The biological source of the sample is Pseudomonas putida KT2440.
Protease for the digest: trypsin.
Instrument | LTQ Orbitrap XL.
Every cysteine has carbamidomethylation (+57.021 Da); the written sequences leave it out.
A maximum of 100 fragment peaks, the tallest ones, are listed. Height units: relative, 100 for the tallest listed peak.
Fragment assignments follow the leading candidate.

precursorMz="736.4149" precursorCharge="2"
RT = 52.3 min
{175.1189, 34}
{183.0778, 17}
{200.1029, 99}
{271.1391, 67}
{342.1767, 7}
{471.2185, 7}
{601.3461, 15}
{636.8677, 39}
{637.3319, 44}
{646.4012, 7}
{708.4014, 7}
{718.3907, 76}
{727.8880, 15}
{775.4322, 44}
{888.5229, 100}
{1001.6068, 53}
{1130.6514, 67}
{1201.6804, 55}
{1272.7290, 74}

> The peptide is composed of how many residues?
Its length is 13 residues.

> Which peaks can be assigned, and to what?
mz,ion
175.1189,y1 +R
646.4012,y5
775.4322,y6 +E
888.5229,y7 +I
1001.6068,y8 +I
1130.6514,y9 +E
1201.6804,y10 +A
601.3461,y10++
1272.7290,y11 +A
636.8677,y11++
200.1029,b2 +AQ
271.1391,b3 +A
342.1767,b4 +A
471.2185,b5 +E
183.0778,b2-NH3

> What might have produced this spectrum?
AQAAEIIEQSKKR
Confidence: 99%

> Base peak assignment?
The annotation at m/z 888.5229 is y7, which stands for the last 7 residues (IEQSKKR), charge 1+.

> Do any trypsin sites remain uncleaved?
Missed after K11 and K12; count 2.

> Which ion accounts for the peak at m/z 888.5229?
Identity of m/z 888.5229: y7 - the last 7 residues (IEQSKKR), charge 1+.

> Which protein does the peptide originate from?
ATP synthase subunit b (atpF, Q88BX0), residues 70 to 82.